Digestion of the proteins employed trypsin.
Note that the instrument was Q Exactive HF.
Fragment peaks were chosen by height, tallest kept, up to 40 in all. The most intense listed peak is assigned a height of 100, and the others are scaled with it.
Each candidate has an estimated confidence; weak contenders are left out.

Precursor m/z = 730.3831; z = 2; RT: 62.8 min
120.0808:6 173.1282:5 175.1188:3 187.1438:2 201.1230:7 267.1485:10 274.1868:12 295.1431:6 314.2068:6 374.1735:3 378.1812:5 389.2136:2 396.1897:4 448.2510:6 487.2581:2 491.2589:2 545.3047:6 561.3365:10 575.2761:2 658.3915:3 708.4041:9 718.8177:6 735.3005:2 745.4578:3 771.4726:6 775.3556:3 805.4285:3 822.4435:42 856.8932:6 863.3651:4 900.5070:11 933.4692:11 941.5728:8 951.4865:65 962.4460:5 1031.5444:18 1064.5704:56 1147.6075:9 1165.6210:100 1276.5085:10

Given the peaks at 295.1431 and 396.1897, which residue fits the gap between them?
The match is threonine (T): gap 101.0466, residue mass 101.0477.

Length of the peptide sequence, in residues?
It contains 12 residues.

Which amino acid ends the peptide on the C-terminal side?
Residue: arginine (R).

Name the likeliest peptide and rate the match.
FFTLENFLSSVR [high]

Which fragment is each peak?
y1 +R = 175.1188; y2 +V = 274.1868; y4 +SS = 448.2510; y5 +L = 561.3365; y6 +F = 708.4041; y7 +N = 822.4435; y8 +E = 951.4865; y9 +L = 1064.5704; y10 +T = 1165.6210; b2 +FF = 295.1431; b3 +T = 396.1897; y8-18 = 933.4692; y10-18 = 1147.6075; b3-18 = 378.1812; b4-18 = 491.2589; a2 = 267.1485; int LS-28 = 173.1282; int LS = 201.1230; F immonium = 120.0808